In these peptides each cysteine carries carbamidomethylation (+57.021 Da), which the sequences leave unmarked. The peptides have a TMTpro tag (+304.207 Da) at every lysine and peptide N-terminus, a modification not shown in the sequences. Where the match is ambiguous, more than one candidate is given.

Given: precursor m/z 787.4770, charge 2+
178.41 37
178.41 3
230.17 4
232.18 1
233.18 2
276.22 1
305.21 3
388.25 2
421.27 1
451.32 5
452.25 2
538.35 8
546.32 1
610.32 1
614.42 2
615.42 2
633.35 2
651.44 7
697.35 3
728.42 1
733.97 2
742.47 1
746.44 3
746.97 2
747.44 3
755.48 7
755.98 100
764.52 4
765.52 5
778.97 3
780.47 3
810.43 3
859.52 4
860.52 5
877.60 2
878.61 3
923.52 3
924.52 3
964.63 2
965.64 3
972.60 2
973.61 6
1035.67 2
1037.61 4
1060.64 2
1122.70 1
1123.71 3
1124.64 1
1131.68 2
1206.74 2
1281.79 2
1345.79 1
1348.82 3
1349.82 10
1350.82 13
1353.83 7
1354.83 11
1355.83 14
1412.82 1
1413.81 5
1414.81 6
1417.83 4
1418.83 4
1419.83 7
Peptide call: M[Oxidation]SASILLSK, probability 90%
Modified residues: oxidation on M1 | Theoretical neutral mass: 1572.9406 Da | Precursor error: -0.7 ppm | Share of listed intensity explained: 19% | Backbone bonds with an ion: 8 of 8 | Source protein: Protein unc-45 homolog A (UNC45A, Q9H3U1) | Location: 369-377 | Residues the ladder does not order: none
Ion assignments:
whole tag: 305.21
y1: 451.32
b1: 452.25
y2: 538.35
b3-64: 546.32
b3: 610.32
b4-64: 633.35
y3: 651.44
b4: 697.35
b5-64: 746.44
p-64(2+): 755.48
y4: 764.52
b5: 810.43
b6-64: 859.52
y5: 877.60
b6: 923.52
b6 13C: 924.52
y6: 964.63
b7-64: 972.60
y7: 1035.67
y8: 1122.70

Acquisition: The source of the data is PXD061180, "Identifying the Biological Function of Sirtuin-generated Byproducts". The specimen is from Homo sapiens. Sample details: strain: HCT116; material: cell lysate; extract: soluble fraction after 48-58 °C heat gradient; multiplexed treatments: water control, O-acetyl-ADP-ribose, ADP-ribose, nicotinamide, NAD, AMP (1 mM each). Proteins were cut into peptides with trypsin. Peptides were fragmented with HCD and the spectra were recorded on Orbitrap Fusion Lumos.